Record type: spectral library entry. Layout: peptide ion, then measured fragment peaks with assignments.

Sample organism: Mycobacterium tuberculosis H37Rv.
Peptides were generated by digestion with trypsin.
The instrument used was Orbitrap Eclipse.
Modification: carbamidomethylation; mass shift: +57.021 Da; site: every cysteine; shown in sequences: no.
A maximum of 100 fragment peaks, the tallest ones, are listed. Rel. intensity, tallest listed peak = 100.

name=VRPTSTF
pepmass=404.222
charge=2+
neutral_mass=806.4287
mass/charge	rel_int	Ion
110.071	3
115.087	4
116.071	3
120.081	100	imm. F
120.091	3
120.095	2
125.071	8
128.107	2
129.102	9
130.086	5
136.076	9
141.102	2
143.082	4
143.118	7
147.113	7
153.065	2
157.134	5
158.092	4
161.071	2
161.093	2	internal TS-CO
166.070	2
166.086	62	y1
166.103	3
169.061	2
171.113	9	internal PT-CO
173.129	3
175.087	3
175.119	20
178.054	2
181.097	2	internal PT-H2O
181.662	4
185.103	3
185.128	2
185.164	2
186.088	2
189.088	3	internal TS
192.101	3
193.098	2
197.129	4
199.108	5	internal PT
201.066	7
203.119	2
204.135	8
210.026	4
219.114	2
221.129	3
239.151	56	b2-NH3
239.178	3
249.126	4	y2-H2O
249.160	2
250.120	2
251.151	2
253.149	3
256.177	28	b2
258.087	3
258.145	2
267.135	11	y2
268.131	5
272.141	2
274.120	2
288.134	2
312.675	2	b6-H2O++
318.146	10
322.188	11
359.194	4
363.206	2
386.209	3
410.248	3
426.284	5	a4
436.268	7	b4-H2O
453.212	4
454.280	15	b4
469.286	3
479.272	4
495.308	3
497.284	4
511.302	2
513.315	19	a5
523.300	33	b5-H2O
531.292	3
541.311	22	b5
552.247	2
566.290	3
567.363	3
570.336	9
580.327	4
584.349	2
594.325	4
596.354	4
597.347	3
598.337	11
612.348	3
614.363	53	a6
621.336	3
623.278	3
624.348	16	b6-H2O
637.334	10
642.357	20	b6
672.343	3
708.370	8	y6
P(correct): 0.98